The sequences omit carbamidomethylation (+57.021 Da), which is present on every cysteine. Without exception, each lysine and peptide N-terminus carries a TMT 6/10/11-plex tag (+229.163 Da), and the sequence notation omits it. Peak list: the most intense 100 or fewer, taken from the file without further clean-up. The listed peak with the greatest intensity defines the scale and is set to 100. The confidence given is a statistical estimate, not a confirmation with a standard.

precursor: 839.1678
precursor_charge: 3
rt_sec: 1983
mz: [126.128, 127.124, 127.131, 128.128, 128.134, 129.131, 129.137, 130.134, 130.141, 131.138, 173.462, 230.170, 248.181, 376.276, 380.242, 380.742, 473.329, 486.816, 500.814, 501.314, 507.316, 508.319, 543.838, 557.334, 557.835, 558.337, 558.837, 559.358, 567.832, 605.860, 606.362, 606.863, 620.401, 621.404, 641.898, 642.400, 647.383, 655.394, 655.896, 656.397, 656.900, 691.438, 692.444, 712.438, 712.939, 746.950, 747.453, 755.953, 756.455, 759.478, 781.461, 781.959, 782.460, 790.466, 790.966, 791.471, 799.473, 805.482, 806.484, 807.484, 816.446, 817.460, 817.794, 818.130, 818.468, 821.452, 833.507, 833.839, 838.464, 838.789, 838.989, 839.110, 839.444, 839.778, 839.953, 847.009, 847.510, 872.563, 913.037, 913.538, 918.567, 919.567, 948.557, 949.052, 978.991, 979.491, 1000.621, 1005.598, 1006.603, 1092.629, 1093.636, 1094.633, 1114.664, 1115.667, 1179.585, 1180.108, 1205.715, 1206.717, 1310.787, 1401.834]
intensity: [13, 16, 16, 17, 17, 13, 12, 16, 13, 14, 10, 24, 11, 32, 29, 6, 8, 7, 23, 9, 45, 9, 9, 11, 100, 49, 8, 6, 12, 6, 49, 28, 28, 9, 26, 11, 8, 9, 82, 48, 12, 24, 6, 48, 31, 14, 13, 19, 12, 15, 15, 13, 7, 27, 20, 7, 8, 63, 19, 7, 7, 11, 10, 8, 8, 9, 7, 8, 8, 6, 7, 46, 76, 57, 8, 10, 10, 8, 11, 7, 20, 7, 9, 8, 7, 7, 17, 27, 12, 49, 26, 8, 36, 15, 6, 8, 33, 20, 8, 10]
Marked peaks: y1 (376.276), y2 (507.316), y3 (620.401), y4 (691.438), y5 (805.482), y6 (918.567), y7 (1005.598), y8 (1092.629), y9 (1205.715), y11 (1401.834), b3 (759.478), b3++ (380.242), b4 (872.563), b5 (1000.621), b5++ (500.814), b6 (1114.664), b6++ (557.835), b7++ (606.362), b8 (1310.787), b8++ (655.896), b9++ (712.438), b10++ (755.953), b11++ (799.473), b13++ (913.037), b14++ (948.557), b8-NH3++ (647.383), b10-H2O++ (746.950), b11-H2O++ (790.466), b12-H2O++ (847.009), tag ion (230.170), reporter (126.128), reporter (127.124), reporter (127.131), reporter (128.128), reporter (128.134), reporter (129.131), reporter (129.137), reporter (130.134), reporter (130.141), reporter (131.138), b3++ isotope (380.742), b5++ isotope (501.314), y2 isotope (508.319), b6++ isotope (558.337), b6++ 2nd isotope (558.837), b7++ isotope (606.863), y3 isotope (621.404), b8++ isotope (656.397), b8++ 2nd isotope (656.900), y4 isotope (692.444), b9++ isotope (712.939), b10-H2O++ isotope (747.453), b10++ isotope (756.455), b11-H2O++ isotope (790.966), b11-H2O++ 2nd isotope (791.471), y5 isotope (806.484), y5 2nd isotope (807.484), b12-H2O++ isotope (847.510), b13++ isotope (913.538), y6 isotope (919.567), b14++ isotope (949.052), y7 isotope (1006.603), y8 isotope (1093.636), y8 2nd isotope (1094.633), b6 isotope (1115.667), y9 isotope (1206.717)
Sequence: KGDIQNPVLSSINAIMK
Reliability: 0.99
Next best: none
Mods: only the fixed ones; Formula: C103[13C]12H198N25[15N]3O31S; Matched intensity: 75%; Bonds covered: 14 of 16; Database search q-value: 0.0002; Precursor neutral mass: 2514.482 Da

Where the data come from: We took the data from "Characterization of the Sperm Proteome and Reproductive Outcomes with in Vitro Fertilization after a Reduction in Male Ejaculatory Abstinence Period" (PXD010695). The sample under study is from Homo sapiens. Sample conditions: material: sperm from semen; clinical group: normal. The protein sample was treated with trypsin for digestion. MS2 spectra: HCD, acquired on Orbitrap Fusion.